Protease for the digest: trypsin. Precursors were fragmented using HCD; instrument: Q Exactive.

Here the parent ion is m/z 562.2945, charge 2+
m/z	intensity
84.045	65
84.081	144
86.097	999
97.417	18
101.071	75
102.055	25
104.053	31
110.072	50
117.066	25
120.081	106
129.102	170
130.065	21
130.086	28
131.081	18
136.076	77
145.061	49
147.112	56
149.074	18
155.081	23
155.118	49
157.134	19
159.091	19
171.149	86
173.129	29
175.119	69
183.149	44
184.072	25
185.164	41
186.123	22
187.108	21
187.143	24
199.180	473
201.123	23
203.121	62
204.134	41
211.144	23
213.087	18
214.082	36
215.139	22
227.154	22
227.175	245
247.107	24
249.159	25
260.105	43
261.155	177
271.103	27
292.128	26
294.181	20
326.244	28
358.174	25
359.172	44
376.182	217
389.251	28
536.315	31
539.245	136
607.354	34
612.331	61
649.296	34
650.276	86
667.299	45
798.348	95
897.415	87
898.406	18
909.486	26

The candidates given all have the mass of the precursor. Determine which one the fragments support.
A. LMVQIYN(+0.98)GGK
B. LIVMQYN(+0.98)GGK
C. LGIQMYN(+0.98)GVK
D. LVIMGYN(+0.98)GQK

B fits best. Matched b and y ions: 5 for A, 10 for B, 1 for C and 4 for D.

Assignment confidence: 99%
What each peak is: 84.045 = immonium Q-NH3 | 84.081 = immonium K-NH3 | 86.097 = immonium L/I | 101.071 = immonium Q | 104.053 = immonium M | 129.102 = y1-H2O | 130.086 = y1-NH3 | 136.076 = immonium Y | 147.112 = y1 | 186.123 = y2-H2O | 187.108 = y2-NH3 | 199.180 = a2 | 204.134 = y2 | 227.175 = b2 | 260.105 = int(MQ) | 261.155 = y3 | 292.128 = int(QY) | 326.244 = b3 | 358.174 = y4-H2O | 359.172 = int(VMQ) | 376.182 = y4 | 539.245 = y5 | 650.276 = y6-NH3 | 667.299 = y6 | 798.348 = y7 | 897.415 = y8